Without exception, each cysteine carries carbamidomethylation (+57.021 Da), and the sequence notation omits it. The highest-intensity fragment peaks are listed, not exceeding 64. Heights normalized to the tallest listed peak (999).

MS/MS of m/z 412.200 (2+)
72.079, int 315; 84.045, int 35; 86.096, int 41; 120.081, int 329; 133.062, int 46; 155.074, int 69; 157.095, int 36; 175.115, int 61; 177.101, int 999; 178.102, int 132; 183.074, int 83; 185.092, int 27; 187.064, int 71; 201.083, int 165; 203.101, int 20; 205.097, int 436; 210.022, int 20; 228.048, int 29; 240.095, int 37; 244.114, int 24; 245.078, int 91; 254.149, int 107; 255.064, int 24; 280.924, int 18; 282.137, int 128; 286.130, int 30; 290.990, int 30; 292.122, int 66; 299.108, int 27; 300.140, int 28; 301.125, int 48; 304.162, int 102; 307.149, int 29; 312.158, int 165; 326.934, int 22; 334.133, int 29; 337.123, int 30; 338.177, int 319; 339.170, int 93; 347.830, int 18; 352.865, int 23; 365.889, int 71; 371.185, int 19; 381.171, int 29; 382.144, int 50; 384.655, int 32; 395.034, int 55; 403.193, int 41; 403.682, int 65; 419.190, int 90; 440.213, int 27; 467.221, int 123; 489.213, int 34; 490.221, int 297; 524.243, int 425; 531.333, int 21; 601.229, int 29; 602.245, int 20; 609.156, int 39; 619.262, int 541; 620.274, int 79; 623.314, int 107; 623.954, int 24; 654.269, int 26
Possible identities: {"EAVGEYR": "fairly high"}
PTMs: none
Molecular formula: C35H54N10O13
Calculated monoisotopic mass: 822.3872 Da
Intensity explained: 32%
Bonds covered: 5 of 6
Protein: Phosphodiesterase (HFX_1589, I3R4Y5)
Protein positions: 148-154
Species: Haloferax mediterranei
Peaks accounted for: 175.115 [y1 +R], 338.177 [y2 +Y], 467.221 [y3 +E], 524.243 [y4 +G], 623.314 [y5 +V], 312.158 [y5^2], 201.083 [b2 +EA], 183.074 [b2-H2O], 282.137 [b3-H2O], 339.170 [b4-H2O], 403.193 [prec-H2O^2], 403.682 [prec-NH3^2], 72.079 [immonium V], 84.045 [immonium E-H2O]

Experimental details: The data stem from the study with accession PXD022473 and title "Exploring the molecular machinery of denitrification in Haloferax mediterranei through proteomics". Organism(s): Haloferax mediterranei ATCC 33500. Sample conditions: strain: R-4 (ATCC 33500); material: membrane fraction (detergent micelles); genotype: wild type; treatment: anaerobic with 50 mM nitrate (denitrifying); time: 6 days anaerobic incubation; medium: 20% salt water with 0.5% yeast extract; extract: Triton X-100 solubilised membrane proteins; method: reversed-phase peptide LC, positive ESI QTOF, Auto MS/MS. The protease here was trypsin. Fragmentation method: CID.